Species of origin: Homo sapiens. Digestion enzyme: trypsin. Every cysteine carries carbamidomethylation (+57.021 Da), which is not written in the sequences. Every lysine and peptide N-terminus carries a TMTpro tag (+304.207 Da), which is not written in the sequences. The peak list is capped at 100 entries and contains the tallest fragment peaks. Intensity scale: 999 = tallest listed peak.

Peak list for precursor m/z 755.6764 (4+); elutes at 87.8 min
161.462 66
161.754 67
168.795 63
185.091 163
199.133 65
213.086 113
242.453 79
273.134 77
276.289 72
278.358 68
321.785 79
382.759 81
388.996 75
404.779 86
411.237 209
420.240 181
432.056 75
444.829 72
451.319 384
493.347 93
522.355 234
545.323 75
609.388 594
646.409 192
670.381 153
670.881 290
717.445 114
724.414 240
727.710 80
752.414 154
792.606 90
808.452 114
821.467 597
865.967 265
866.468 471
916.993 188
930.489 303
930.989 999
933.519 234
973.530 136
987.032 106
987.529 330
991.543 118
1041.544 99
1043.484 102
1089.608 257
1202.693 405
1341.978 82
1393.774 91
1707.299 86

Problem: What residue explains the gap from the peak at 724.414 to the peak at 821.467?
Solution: Difference 97.053, in line with proline (P) (residue mass 97.053).

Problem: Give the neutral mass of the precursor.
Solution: A neutral mass of 3018.676 Da follows from (m/z − 1.00728) × 4.

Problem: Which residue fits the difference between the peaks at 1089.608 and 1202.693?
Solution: The residue matching the gap of 113.085 is leucine or isoleucine (L/I), residue mass 113.084.

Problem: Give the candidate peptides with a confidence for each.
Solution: DILATN(deam)GVIHYIDELLIPDSAK, secure, 98%

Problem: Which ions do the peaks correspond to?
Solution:
451.319	y1
522.355	y2
609.388	y3
724.414	y4
821.467	y5
411.237	y5++
420.240	b1
646.409	b3
717.445	b4
933.519	b6
1089.608	b8
1202.693	b9
670.381	b10++
808.452	b12++
865.967	b13++
930.489	b14++
987.032	b15++
185.091	internal-PD-CO
213.086	internal-PD
866.468	b13++ iso1